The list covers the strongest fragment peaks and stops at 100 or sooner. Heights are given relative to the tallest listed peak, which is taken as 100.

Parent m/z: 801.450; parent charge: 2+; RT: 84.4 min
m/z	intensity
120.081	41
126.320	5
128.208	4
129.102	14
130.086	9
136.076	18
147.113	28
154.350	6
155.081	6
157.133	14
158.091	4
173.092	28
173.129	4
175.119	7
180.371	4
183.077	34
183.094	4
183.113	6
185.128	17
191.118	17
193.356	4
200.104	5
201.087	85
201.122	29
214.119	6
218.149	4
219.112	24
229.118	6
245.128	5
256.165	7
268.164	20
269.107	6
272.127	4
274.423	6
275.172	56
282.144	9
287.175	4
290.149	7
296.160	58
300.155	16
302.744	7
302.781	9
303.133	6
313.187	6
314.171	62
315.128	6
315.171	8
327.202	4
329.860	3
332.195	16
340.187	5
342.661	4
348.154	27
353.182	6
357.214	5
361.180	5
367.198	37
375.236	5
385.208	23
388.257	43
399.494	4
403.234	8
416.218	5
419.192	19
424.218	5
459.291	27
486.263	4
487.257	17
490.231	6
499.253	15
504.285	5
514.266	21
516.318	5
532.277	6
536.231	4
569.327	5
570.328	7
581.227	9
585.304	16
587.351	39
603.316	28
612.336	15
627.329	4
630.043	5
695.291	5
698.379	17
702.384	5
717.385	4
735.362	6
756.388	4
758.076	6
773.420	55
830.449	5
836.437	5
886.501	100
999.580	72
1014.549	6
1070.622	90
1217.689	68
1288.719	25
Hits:
1) EALAFAILE(cam)QALGAK | 75%
Neutral mass: 1600.885 Da
Fragment annotation: 120.081 is imm. F; 129.102 is y1-H2O+; 130.086 is y1-NH3+; 147.113 is y1+; 157.133 is int AL-CO; 173.092 is a2+; 183.077 is b2-H2O+; 185.128 is int AL; 191.118 is int AF-CO; 200.104 is int QA; 201.087 is b2+; 201.122 is y2-NH3+; 218.149 is y2+; 219.112 is int AF; 256.165 is int ALA; 275.172 is y3+; 282.144 is int LE(cam)-H2O; 290.149 is int AFA; 296.160 is b3-H2O+; 300.155 is int LE(cam); 313.187 is int QAL; 314.171 is b3+; 315.128 is int E(cam)Q; 332.195 is int LAF; 357.214 is a4+; 367.198 is b4-H2O+; 385.208 is b4+; 388.257 is y4+; 403.234 is int ALAF; 459.291 is y5+; 499.253 is int LE(cam)QA; 504.285 is a5+; 514.266 is b5-H2O+; 532.277 is b5+; 570.328 is y6-NH3+; 585.304 is b6-H2O+; 587.351 is y6+; 603.316 is b6+; 756.388 is y7-NH3+; 773.420 is y7+; 886.501 is y8+; 999.580 is y9+; 1070.622 is y10+; 1217.689 is y11+; 1288.719 is y12+

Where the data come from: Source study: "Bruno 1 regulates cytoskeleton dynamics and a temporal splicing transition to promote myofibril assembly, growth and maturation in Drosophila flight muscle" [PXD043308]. Source organism: Drosophila melanogaster. Experimental condition: material: flight muscle. Digest: trypsin. Instrument: Q Exactive HF, HCD.